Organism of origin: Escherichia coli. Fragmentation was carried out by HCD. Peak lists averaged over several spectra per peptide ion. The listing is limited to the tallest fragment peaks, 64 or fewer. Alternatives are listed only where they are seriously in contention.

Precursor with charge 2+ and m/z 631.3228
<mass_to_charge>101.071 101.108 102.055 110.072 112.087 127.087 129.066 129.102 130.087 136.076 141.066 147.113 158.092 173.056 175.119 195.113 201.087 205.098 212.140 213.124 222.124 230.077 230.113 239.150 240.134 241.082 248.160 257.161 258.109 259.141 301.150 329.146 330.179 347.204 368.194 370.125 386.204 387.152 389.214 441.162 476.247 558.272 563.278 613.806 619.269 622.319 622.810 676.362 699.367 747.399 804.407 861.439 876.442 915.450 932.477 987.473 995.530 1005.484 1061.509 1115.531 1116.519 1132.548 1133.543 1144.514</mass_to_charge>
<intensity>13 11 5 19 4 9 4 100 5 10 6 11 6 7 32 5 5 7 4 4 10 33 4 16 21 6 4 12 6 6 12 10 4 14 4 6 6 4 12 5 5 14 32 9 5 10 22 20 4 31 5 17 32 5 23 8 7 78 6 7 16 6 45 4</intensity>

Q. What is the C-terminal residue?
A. Arginine, symbol R.

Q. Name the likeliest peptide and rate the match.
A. KQEEAISEATR
Probability: 0.99

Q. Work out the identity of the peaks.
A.
- immonium Q, 101.071
- a1+, 101.108
- immonium E, 102.055
- immonium R-NH3, 112.087
- y1-NH3+, 158.092
- y1+, 175.119
- internal EA, 201.087
- internal QE-CO, 230.113
- b2-H2O+, 239.150
- b2-NH3+, 240.134
- b2+, 257.161
- internal QE, 258.109
- y2-NH3+, 259.141
- y3-NH3+, 330.179
- y3+, 347.204
- b3-H2O+, 368.194
- b3+, 386.204
- internal QEE, 387.152
- y4+, 476.247
- y10-H2O++, 558.272
- y5+, 563.278
- precursor-H2O++, 622.319
- precursor-NH3++, 622.810
- y6+, 676.362
- b6+, 699.367
- y7+, 747.399
- y8+, 876.442
- b8+, 915.450
- y9-H2O+, 987.473
- y9+, 1005.484
- y10-H2O+, 1115.531
- y10-NH3+, 1116.519
- y10+, 1133.543

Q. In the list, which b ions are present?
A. b2, b3, b6 and b8.

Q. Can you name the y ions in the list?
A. y1, y3, y4, y5, y6, y7, y8, y9 and y10.